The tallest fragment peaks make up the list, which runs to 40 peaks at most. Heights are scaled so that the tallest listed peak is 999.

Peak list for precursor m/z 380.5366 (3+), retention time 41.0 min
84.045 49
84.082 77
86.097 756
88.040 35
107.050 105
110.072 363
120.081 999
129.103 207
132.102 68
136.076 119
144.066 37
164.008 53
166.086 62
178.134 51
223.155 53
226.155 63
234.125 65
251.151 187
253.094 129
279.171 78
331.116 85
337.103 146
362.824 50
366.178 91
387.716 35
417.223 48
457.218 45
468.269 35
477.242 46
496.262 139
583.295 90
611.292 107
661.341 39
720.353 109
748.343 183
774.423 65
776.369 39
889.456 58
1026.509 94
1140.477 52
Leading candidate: LHDTRTHFL (confident)
Formula: C51H78N16O14 | Mass error: -0.3 ppm | Intensity explained: 62% | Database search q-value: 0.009 | Source protein: Abnormal spindle-like microcephaly-associated protein (ASPM, Q8IZT6) | Location: 1864-1872 | Organism: Homo sapiens
Labelled peaks: 120.081 -> imm F | 86.097 -> imm L/I | 110.072 -> imm H | 251.151 -> b2 | 496.262 -> TRTH internal | 253.094 -> HD internal | 1026.509 -> y8 | 366.178 -> b3 | 279.171 -> y2 | 132.102 -> y1 | 774.423 -> y6 | 889.456 -> y7 | 223.155 -> a2 | 88.040 -> imm D | 387.716 -> y6++

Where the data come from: The sample derives from Homo sapiens. Sample details: extract: MHC class I immunoprecipitated peptides. No protease was added before measurement. The measurements were made on orbitrap.